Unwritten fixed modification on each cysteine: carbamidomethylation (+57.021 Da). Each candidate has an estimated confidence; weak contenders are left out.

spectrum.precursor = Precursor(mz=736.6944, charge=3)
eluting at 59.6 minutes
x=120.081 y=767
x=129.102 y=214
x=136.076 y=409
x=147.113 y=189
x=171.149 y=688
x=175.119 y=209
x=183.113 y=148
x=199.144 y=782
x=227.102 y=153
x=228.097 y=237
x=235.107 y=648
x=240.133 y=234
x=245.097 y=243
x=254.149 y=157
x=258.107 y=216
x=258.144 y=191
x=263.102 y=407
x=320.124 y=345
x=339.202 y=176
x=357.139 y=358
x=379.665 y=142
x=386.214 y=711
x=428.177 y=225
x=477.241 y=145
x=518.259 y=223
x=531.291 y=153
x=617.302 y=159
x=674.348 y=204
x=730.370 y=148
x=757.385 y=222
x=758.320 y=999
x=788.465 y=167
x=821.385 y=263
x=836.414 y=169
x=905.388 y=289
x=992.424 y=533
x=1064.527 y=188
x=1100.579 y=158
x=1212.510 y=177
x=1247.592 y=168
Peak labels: 120.081: immonium F, 129.102: y1-18, 147.113: y1, 171.149: a2, 199.144: b2, 258.144: y2-18, 357.139: internal-PSGD, 428.177: internal-PSGDA, 518.259: y4, 674.348: y6, 757.385: y7-64, 821.385: y7
Proposed sequence: VVISAPSGDAPM[Oxidation]FVM[Oxidation]GVNQEK (probable)
Monoisotopic mass: 2207.0602 Da | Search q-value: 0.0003 | Measured neutral mass: 2207.061 Da

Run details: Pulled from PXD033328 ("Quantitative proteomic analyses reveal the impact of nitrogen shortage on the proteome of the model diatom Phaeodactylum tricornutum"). The sample was prepared from Phaeodactylum tricornutum. enzyme=trypsin. Fragmentation by HCD; spectra measured on Q Exactive HF.